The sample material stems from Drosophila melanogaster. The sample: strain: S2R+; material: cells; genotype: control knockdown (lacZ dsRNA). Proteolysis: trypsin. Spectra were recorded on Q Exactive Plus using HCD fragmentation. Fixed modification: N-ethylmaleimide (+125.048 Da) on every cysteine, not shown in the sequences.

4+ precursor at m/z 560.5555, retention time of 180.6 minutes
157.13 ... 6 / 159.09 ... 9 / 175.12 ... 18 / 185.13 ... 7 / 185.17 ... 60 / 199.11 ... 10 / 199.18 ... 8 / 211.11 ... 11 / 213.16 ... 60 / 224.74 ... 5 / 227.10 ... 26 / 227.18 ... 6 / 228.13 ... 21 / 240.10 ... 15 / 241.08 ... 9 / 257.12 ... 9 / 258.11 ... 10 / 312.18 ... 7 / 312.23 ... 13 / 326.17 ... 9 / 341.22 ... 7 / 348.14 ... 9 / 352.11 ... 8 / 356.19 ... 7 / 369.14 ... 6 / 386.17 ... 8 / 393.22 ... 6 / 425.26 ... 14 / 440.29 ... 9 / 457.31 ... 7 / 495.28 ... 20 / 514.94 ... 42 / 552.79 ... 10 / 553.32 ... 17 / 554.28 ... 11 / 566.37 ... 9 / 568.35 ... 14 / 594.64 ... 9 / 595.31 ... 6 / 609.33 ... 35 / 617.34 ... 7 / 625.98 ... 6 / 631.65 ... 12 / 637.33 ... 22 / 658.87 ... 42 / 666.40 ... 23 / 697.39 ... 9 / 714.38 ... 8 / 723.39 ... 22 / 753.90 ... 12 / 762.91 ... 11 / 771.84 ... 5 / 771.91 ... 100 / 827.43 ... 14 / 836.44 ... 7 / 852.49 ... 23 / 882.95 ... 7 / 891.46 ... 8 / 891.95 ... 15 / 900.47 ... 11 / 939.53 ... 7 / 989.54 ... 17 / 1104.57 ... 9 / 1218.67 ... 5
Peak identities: 175.12 (y1 +R); 312.18 (y2 +H); 425.26 (y3 +L); 553.32 (y4 +Q); 666.40 (y5 +L); 852.49 (y6 +W); 989.54 (y7 +H); 495.28 (y7^2); 1104.57 (y8 +D); 552.79 (y8^2); 609.33 (y9^2 +L); 658.87 (y10^2 +V); 723.39 (y11^2 +E); 771.91 (y12^2 +P); 514.94 (y12^3); 836.44 (y13^2 +E); 900.47 (y14^2 +Q); 213.16 (b2 +VL); 312.23 (b3 +V); 440.29 (b4 +Q); 568.35 (b5 +Q); 697.39 (b6 +E); 714.38 (y11-18^2); 762.91 (y12-18^2); 827.43 (y13-18^2); 891.46 (y14-18^2); 891.95 (y14-17^2); 185.17 (a2); 199.11 (int. EP-28); 227.10 (int. EP); 228.13 (int. VQ); 240.10 (int. QE-18); 257.12 (int. QQ); 258.11 (int. QE); 326.17 (int. PEV); 341.22 (int. LVQ); 356.19 (int. VQQ); 386.17 (int. QQE); 554.28 (int. PEVLD); 159.09 (immonium W)
Peptide: VLVQQEPEVLDHWLQLHR (0.99)
Mods: none
Monoisotopic mass: 2238.1909 Da
Precursor mass error: +0.9 ppm
Intensity explained: 80%
From protein: Uncharacterized protein, isoform A (Dmel\CG5877, Q9VXW9)
Location: 178-195
Organism: Drosophila melanogaster
Order taken from the database: V1-L2